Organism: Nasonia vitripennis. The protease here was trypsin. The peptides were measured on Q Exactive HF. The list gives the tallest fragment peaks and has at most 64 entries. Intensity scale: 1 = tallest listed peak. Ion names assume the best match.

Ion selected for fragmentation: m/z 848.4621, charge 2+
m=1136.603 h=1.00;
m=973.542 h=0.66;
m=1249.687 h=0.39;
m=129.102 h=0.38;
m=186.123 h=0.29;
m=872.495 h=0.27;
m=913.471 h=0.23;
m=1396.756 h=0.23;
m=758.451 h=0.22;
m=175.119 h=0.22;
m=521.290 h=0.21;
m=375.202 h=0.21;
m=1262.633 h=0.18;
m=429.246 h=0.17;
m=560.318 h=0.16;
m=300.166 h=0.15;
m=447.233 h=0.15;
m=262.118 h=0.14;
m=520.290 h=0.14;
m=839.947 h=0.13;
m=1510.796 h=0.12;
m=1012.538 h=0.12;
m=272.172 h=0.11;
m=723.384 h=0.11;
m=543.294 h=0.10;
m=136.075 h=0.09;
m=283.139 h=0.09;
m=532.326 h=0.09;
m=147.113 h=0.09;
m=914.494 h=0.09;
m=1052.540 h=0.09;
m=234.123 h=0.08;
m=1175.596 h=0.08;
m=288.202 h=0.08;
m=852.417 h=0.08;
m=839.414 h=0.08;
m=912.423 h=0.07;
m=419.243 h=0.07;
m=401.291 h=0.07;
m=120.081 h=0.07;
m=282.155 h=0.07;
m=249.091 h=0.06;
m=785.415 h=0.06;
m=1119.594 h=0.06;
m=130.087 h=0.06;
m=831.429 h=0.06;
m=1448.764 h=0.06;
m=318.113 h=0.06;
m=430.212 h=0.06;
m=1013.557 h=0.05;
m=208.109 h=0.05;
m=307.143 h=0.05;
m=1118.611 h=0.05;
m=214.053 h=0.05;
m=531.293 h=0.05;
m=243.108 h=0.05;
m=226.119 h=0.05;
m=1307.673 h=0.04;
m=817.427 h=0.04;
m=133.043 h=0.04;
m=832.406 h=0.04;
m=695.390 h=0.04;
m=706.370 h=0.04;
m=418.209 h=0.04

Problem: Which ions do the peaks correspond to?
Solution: 175.119: y1 +R, 288.202: y2 +I, 401.291: y3 +I, 758.451: y7, 872.495: y8 +N, 973.542: y9 +T, 1136.603: y10 +Y, 1249.687: y11 +L, 1396.756: y12 +F, 1510.796: y13 +N, 186.123: b2 +GK, 300.166: b3 +N, 447.233: b4 +F, 560.318: b5 +L, 723.384: b6 +Y, 282.155: b3-H2O, 283.139: b3-NH3, 430.212: b4-NH3, 543.294: b5-NH3, 272.172: a3, 419.243: a4, 532.326: a5, 695.390: a6, 839.947: p-NH3^2+, 234.123: int. NF-CO, 262.118: int. NF, 375.202: int. NFL, 120.081: Imm-F, 136.075: Imm-Y

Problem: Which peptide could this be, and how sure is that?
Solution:
#1 GKNFLYTNGNSVIIR (very strong, 99%)

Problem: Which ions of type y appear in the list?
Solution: y1, y2, y3, y7, y8, y9, y10, y11, y12 and y13.

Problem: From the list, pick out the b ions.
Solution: b2, b3, b4, b5 and b6.